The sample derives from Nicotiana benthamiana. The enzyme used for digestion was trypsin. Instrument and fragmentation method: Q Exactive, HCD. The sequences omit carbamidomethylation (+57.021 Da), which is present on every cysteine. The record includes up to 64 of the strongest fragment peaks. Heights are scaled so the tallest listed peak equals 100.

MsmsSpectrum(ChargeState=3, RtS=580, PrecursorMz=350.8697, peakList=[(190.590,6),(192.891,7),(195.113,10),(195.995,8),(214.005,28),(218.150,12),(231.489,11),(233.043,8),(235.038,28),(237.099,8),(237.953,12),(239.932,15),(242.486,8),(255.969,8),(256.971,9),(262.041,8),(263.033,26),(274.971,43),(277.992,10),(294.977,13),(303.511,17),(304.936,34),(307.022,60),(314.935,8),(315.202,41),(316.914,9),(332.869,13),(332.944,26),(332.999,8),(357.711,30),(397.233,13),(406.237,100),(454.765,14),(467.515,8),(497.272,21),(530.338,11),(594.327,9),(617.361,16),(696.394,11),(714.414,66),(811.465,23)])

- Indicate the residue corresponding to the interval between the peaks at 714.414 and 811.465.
  The peaks are 97.051 apart, matching proline (P) with residue mass 97.053.

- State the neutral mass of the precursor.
  1049.587 Da, from (m/z − 1.00728) × 3.

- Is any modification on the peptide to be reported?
  No, nothing to report.

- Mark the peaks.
  * 218.150 = y2 +AK
* 315.202 = y3 +P
* 617.361 = y6 +SSK
* 714.414 = y7 +P
* 357.711 = y7++
* 811.465 = y8 +P
* 406.237 = y8++
* 454.765 = y9++ +P
* 303.511 = y9+++
* 397.233 = y8-H2O++
* 195.113 = internal PP
* 497.272 = internal PPSSK
* 594.327 = internal PPPSSK

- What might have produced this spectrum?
  AAPPPSSKPAK (0.99)